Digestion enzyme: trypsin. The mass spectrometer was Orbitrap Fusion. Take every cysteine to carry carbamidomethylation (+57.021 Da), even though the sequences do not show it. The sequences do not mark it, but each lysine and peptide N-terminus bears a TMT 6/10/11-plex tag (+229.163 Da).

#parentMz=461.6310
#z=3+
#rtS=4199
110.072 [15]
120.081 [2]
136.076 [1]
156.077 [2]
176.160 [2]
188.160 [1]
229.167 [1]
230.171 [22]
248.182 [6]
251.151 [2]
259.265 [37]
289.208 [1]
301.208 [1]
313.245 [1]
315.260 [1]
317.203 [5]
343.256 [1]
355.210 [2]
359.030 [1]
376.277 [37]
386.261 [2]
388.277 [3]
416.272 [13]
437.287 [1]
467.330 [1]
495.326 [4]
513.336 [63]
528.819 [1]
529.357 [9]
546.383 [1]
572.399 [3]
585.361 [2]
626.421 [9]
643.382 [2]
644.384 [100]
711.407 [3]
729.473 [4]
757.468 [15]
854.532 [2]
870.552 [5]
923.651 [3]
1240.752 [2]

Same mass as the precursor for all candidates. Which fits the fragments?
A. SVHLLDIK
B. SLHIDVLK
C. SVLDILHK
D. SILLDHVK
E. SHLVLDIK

SVLDILHK (C). b and y ions with a match: 3 for A, 2 for B, 10 for C, 2 for D and 2 for E.

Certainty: 0.99
Peak assignments:
- y1, 376.277
- y2, 513.336
- y3, 626.421
- y5, 854.532
- b1, 317.203
- b2, 416.272
- b3, 529.357
- b4, 644.384
- b5, 757.468
- b6, 870.552
- y2-H2O, 495.326
- a1, 289.208
- a2, 388.277
- a5, 729.473
- internal LH, 251.151
- Imm-H, 110.072
- whole tag, 230.171